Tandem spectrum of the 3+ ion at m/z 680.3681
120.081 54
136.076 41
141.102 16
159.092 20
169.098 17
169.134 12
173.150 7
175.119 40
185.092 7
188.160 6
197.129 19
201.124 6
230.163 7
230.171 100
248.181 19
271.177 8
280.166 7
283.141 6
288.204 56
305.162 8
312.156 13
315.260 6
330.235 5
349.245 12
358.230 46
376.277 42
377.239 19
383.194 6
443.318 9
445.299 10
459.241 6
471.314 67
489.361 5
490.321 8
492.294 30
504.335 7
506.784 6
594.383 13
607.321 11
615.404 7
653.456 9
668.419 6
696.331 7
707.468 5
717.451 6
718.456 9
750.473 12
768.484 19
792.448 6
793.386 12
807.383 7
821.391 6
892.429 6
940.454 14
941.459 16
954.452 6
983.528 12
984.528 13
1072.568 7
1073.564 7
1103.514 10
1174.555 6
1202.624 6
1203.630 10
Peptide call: (+229.16)-QLPLSPAYFGEDGIFR (99%)
Modifications: a TMT 6/10/11-plex tag on the N-terminus | Formula: C93[13C]4H144N21[15N]O26 | Mass error: +4.8 ppm | Explained intensity: 50% | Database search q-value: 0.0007 | Taxon: Mus musculus
Marked peaks:
- 230.171: whole tag
- 471.314: b2
- 120.081: F immonium
- 358.230: b1
- 136.076: Y immonium
- 175.119: y1
- 492.294: y4
- 768.484: b5
- 941.459: y8 M+1
- 940.454: y8
- 793.386: y7
- 750.473: b5-H2O
- 607.321: y5
- 1103.514: y9
- 443.318: a2
- 305.162: y2-NH3
- 1174.555: y10
- 330.235: a1

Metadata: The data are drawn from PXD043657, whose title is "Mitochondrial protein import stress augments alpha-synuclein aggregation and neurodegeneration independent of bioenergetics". The analysed material came from Mus musculus. Sample conditions: material: spinal cord, Triton X-100 insoluble fraction; extract: 0.5% Triton X-100 insoluble fraction. The protease used was trypsin. The mass spectrometer was Orbitrap Fusion Lumos.